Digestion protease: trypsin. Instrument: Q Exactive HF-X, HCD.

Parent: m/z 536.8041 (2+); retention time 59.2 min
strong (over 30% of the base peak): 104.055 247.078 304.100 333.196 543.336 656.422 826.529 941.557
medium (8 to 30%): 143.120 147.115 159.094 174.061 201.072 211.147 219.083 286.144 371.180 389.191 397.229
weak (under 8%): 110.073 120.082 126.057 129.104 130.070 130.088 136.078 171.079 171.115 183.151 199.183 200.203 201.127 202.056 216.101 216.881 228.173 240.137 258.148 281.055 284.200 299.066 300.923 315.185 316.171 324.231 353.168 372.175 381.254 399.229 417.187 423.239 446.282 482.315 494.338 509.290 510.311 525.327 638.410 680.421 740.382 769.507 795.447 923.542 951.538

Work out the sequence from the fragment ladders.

The precursor has m/z 536.8041 and charge 2+, which gives a neutral mass of 1071.594 Da.

Stepping through the y ions from the C-terminus, beginning from water plus a proton (19.018):
y1 147.115: +128.097 = K
y2 333.196: +186.081 = W
y3 446.282: +113.086 = L/I
y4 543.336: +97.054 = P
y5 656.422: +113.086 = L/I
y6 769.507: +113.085 = L/I
y7 826.529: +57.022 = G
y8 941.557: +115.028 = D
Spacing between the final y ion and MH+: 131.04 = M

b ladder from the N-terminus, baseline proton = 1.007:
b2 247.078: +246.071 = a gap that could be D + M
b3 304.100: +57.022 = G
b4 417.187: +113.087 = L/I

The peptide MDGILPLWK is the match, with a theoretical mass of 1071.579 Da. These steps cannot tell L from I.

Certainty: 99%
Ions assigned:
- immonium M, 104.055
- y1-H2O, 129.104
- y1-NH3, 130.088
- GI-CO internal, 143.120
- y1, 147.115
- immonium W, 159.094
- GI internal, 171.115
- LP-CO internal, 183.151
- LP internal, 211.147
- a2, 219.083
- b2, 247.078
- GIL internal, 284.200
- DGI internal, 286.144
- b3, 304.100
- y2-H2O, 315.185
- y2-NH3, 316.171
- ILP internal, 324.231
- y2, 333.196
- GILP internal, 381.254
- a4, 389.191
- PLW internal, 397.229
- DGIL internal, 399.229
- b4, 417.187
- y3, 446.282
- LPLW internal, 510.311
- y4-H2O, 525.327
- y4, 543.336
- y5, 656.422
- y6, 769.507
- y7, 826.529
- y8-H2O, 923.542
- y8, 941.557